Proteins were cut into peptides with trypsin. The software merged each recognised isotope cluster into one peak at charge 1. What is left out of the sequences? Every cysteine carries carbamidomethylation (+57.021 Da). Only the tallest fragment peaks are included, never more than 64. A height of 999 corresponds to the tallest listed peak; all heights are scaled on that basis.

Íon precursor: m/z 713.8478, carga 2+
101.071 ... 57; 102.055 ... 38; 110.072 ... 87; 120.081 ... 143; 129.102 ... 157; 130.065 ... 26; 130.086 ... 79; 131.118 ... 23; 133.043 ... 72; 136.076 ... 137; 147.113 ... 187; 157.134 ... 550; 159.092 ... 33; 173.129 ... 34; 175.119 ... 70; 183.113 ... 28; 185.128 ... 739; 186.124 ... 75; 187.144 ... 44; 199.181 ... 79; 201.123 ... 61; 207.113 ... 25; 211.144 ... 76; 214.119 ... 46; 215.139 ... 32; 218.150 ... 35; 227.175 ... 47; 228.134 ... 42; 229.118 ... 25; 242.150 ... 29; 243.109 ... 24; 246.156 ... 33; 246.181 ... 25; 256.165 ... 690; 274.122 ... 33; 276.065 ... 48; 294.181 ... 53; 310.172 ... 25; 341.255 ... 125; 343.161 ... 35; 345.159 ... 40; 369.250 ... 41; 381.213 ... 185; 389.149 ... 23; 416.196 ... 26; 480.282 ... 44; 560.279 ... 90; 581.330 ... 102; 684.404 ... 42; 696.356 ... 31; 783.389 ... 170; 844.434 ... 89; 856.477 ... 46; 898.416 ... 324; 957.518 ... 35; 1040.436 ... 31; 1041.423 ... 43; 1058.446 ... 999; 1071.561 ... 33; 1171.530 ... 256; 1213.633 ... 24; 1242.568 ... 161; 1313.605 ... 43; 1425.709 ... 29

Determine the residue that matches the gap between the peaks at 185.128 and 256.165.
Observed difference: 71.037. Matching residue: alanine (A). Residue mass: 71.037.

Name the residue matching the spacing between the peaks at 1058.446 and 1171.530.
The spacing of 113.084 matches leucine or isoleucine (L/I), whose residue mass is 113.084.

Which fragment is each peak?
y9 (1058.446); b2 (185.128); b3 (256.165); a2 (157.134); y8 (898.416); y10 (1171.530); y1 (147.113); y3 (381.213); y7 (783.389); y11 (1242.568); y1-H2O (129.102); imm(F) (120.081); a4 (341.255); y5 (581.330); y1-NH3 (130.086); imm(C(cam)) (133.043); TV internal (201.123); y2 (294.181); CD internal (276.065); y4 (480.282); y9-NH3 (1041.423); y12 (1313.605); b4 (369.250); AIC internal (345.159); TV-CO internal (173.129); IC internal (274.122); y6 (696.356); y9-H2O (1040.436); TV-H2O internal (183.113); AAIC internal (416.196); ICD internal (389.149)

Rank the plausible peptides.
1. LAAICDSDTVSFK | almost certain

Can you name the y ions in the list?
y1, y2, y3, y4, y5, y6, y7, y8, y9, y10, y11 and y12.

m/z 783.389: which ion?
That peak, m/z 783.389, is y7: the last 7 residues (SDTVSFK), charge 1+.

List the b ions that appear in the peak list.
b2, b3 and b4.